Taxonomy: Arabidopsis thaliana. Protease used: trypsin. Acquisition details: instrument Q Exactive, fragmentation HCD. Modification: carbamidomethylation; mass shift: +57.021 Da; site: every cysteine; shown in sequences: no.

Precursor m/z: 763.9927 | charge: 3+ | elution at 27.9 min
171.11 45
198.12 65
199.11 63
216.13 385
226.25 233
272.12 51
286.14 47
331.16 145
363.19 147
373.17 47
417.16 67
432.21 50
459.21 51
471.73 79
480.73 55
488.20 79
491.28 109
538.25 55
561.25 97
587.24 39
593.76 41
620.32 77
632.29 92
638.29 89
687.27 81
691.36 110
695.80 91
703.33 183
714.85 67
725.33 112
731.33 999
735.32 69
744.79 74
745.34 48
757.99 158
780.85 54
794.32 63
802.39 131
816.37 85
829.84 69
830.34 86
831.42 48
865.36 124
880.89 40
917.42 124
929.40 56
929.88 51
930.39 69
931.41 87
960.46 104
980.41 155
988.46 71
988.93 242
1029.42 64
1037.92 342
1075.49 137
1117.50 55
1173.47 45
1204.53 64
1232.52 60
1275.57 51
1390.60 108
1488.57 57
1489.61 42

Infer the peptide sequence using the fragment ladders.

The precursor ion (m/z 763.9927, charge 3+) has a neutral mass of 2288.956 Da.

We read the y series from the C-terminus, starting from water plus a proton (19.018):
y(n) 363.19: +344.17 = an unassigned stretch
y(n) 491.28: +128.09 = K
y(n) 620.32: +129.04 = E
y(n) 691.36: +71.04 = A
y(n) 929.40: +238.04 = an unassigned stretch
y(n) 1173.47: +244.07 = a gap that may be D + E, or M(+15.99) + P (this step gives no order)
y(n) 1488.57: +315.10 = an unassigned stretch
Delta (MH+ - last y): 801.39 = an unassigned stretch

b series from the N-terminal end, starting value H+ (1.007):
b2 216.13: +215.12 = a gap that may be K + S (this step gives no order)
b3 331.16: +115.03 = D
b4 432.21: +101.05 = T
b5 561.25: +129.04 = E
b6 632.29: +71.04 = A
b7 703.33: +71.04 = A
b8 802.39: +99.06 = V
b9 917.42: +115.03 = D
b10 988.46: +71.04 = A
b11 1117.50: +129.04 = E
b12 1232.52: +115.02 = D

Joining the ladders at b 1232.52 and y 929.40: 129.05 = E

Result: {215.12}DTEAAVDAEDE{238.04}AEK{344.17}, incomplete where a mass is shown.

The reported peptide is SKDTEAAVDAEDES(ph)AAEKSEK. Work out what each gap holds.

- SK: calculated 215.127, observed 215.12
- S(ph)A: calculated 238.035, observed 238.04
- SEK: calculated 344.170, observed 344.17
Peptide mass: 2288.953 Da (calculated).

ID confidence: almost certain
Interpreted peaks: 171.11 internal AV, 198.12 b2-H2O, 199.11 b2-NH3, 216.13 b2, 272.12 b5-H2O++, 286.14 internal AVD, 331.16 b3, 363.19 y3, 373.17 internal TEAA, 417.16 internal DTEA, 432.21 b4, 459.21 b9++, 480.73 y9-H3PO4++, 491.28 y4, 538.25 y10-H3PO4++, 561.25 b5, 587.24 y10++, 620.32 y5, 632.29 b6, 638.29 y12-H3PO4++, 687.27 y12++, 691.36 y6, 695.80 y13-H3PO4++, 703.33 b7, 731.33 p-H3PO4+++, 744.79 y13++, 745.34 y14-H3PO4++, 757.99 p-H2O+++, 780.85 y15-H3PO4++, 794.32 y14++, 802.39 b8, 816.37 y16-H3PO4++, 829.84 y15++, 830.34 y15++ M+1, 831.42 y8-H3PO4, 865.36 y16++, 880.89 y17-H3PO4++, 917.42 b9, 929.40 y8, 929.88 y17++, 930.39 y17++ M+1, 931.41 y18-H3PO4++, 960.46 y9-H3PO4, 980.41 y18++, 988.46 b10, 988.93 y19-H3PO4++, 1037.92 y19++, 1075.49 y10-H3PO4, 1117.50 b11, 1173.47 y10, 1204.53 y11-H3PO4, 1232.52 b12, 1275.57 y12-H3PO4, 1390.60 y13-H3PO4, 1488.57 y13